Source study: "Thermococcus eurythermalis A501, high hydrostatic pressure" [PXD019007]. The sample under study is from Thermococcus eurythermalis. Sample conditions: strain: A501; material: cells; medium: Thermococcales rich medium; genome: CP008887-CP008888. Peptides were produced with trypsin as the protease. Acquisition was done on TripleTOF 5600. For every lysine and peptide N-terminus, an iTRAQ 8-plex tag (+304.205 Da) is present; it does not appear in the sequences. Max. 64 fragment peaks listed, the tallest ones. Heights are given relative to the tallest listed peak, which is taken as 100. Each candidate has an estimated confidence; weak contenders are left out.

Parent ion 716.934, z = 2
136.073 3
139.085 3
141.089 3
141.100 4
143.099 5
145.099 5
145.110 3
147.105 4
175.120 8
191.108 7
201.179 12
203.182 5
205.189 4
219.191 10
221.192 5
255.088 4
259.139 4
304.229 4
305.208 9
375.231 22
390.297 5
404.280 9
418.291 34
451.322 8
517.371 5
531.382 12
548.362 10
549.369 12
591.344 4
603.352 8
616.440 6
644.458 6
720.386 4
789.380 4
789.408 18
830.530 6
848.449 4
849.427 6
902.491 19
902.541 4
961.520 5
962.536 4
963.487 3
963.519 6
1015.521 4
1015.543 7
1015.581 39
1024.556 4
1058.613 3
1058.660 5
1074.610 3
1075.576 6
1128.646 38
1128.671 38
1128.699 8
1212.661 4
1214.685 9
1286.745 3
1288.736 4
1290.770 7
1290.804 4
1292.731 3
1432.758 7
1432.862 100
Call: LLLGEIDVTR
Confidence in the match: 99%
Modified residues: only the fixed ones; Explained intensity: 46%; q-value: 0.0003; Protein: A-type ATP synthase subunit C (atpC, A0A097QSH2); Organism: Thermococcus eurythermalis; Residues the ladder does not order: G4-E5, I6-D7, V8-T9
Peaks accounted for: 175.120: y1 +R | 375.231: y3 +VT | 603.352: y5 +ID | 789.408: y7 +GE | 902.491: y8 +L | 1015.581: y9 +L | 418.291: b1 +L | 531.382: b2 +L | 644.458: b3 +L | 830.530: b5 +GE | 1058.660: b7 +ID | 259.139: y2-NH3 | 390.297: a1 | 1432.862: p